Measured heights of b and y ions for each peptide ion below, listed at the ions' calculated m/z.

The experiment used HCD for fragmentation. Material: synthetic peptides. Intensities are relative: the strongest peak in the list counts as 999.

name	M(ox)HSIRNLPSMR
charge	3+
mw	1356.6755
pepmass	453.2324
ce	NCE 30
m/z,intensité,attribution
175.1190,150,y1
245.6257,60,y4++
285.1016,79,b2
321.1630,14,b5++
378.1845,80,b6++
393.1915,48,y3
434.7265,53,b7++
437.2398,41,y7++
490.2442,396,y4
493.7818,135,y8++
537.2979,999,y9++
603.3283,37,y5
605.8273,328,y10++
717.3712,43,y6
755.3617,31,b6
868.4458,14,b7

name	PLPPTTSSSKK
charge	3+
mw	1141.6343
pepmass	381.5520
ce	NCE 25
m/z,intensité,attribution
147.1128,102,y1
211.1441,237,b2
268.6556,60,y5++
308.1969,39,b3
319.1794,60,y6++
362.2398,34,y3
405.2496,42,b4
418.2296,137,y8++
449.2718,109,y4
466.7560,999,y9++
506.2973,50,b5
536.3038,216,y5
607.3450,29,b6
637.3515,95,y6
738.3992,25,y7
835.4520,94,y8

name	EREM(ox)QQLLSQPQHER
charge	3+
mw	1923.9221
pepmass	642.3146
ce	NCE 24
m/z,intensité,attribution
175.1190,31,y1
304.1616,26,y2
333.6695,289,y5++
397.6988,23,y6++
409.6767,236,b6++
441.2148,136,y7++
441.2205,136,y3
466.2187,339,b7++
497.7569,104,y8++
522.7607,304,b8++
554.2989,73,y9++
566.2768,124,b9++
569.2791,26,y4
630.3061,49,b10++
666.3318,999,y5
690.2875,42,b5
742.8618,32,b12++
794.3904,171,y6
818.3461,139,b6
875.9125,75,b14++
881.4224,532,y7
931.4302,253,b7
994.5065,193,y8
1044.5143,95,b8
1107.5906,32,y9
1131.5463,39,b9
1259.6049,94,b10

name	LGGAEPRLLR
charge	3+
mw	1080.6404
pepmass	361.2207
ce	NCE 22
m/z,intensité,attribution
171.1128,30,b2
175.1190,8,y1
228.1343,4,b3
288.2030,1,y2
299.1714,2,b4
327.7241,102,y5++
392.2454,5,y6++
401.2871,1,y3
427.7640,9,y7++
428.2140,2,b5
456.2747,240,y8++
484.7854,999,y9++
654.4410,1,y5
794.4519,4,b8

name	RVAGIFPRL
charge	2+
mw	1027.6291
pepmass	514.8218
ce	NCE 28
m/z,intensité,attribution
132.1019,237,y1
385.2558,79,y3
449.2745,999,b8++
497.3195,225,b5
644.3879,939,b6
645.4083,257,y5
702.4297,105,y6
773.4669,263,y7
872.5353,447,y8

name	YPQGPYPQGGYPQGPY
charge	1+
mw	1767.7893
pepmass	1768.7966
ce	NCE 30
m/z,intensité,attribution
261.1234,11,b2
279.1339,16,y2
336.1554,36,y3
389.1819,18,b3
446.2034,48,b4
464.2140,12,y4
543.2562,156,b5
561.2667,600,y5
706.3195,210,b6
724.3301,97,y6
781.3515,12,y7
838.3730,45,y8
931.4308,342,b8
966.4316,14,y9
988.4523,130,b9
1045.4738,350,b10
1063.4844,857,y10
1208.5371,999,b11
1226.5476,27,y11
1305.5898,36,b12
1323.6005,130,y12
1380.6219,263,y13
1433.6484,167,b13
1490.6699,140,b14
1508.6804,57,y14
1587.7227,18,b15
1605.7333,115,y15

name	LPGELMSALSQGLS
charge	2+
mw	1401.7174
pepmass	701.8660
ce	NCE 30
m/z,intensité,attribution
106.0499,72,y1
211.1441,78,b2
219.1339,292,y2
268.1656,28,b3
276.1554,117,y3
397.2082,352,b4
404.2140,125,y4
491.2460,414,y5
510.2922,128,b5
641.3327,239,b6
728.3647,101,b7
799.4019,999,b8
912.4859,648,b9
999.5179,133,b10
1127.5765,94,b11
1184.5980,713,b12

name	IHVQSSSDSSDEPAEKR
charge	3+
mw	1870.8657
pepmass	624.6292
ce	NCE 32
m/z,intensité,attribution
175.1190,336,y1
251.1503,715,b2
252.1505,70,y4++
300.6768,478,y5++
303.2139,227,y2
350.2187,262,b3
427.7038,58,b8++
466.2276,72,y8++
478.2773,125,b4
503.2936,111,y4
509.7436,97,y9++
565.3093,59,b5
600.3464,999,y5
654.2891,56,y12++
697.8051,190,y13++
729.3890,233,y6
739.3734,74,b7
761.8344,61,y14++
811.3687,312,y15++
844.4159,278,y7
854.4003,186,b8
879.8981,54,y16++
931.4479,179,y8
941.4323,61,b9
1018.4800,154,y9
1143.4912,142,b11
1220.5389,70,y11
1272.5338,56,b12
1394.6030,100,y13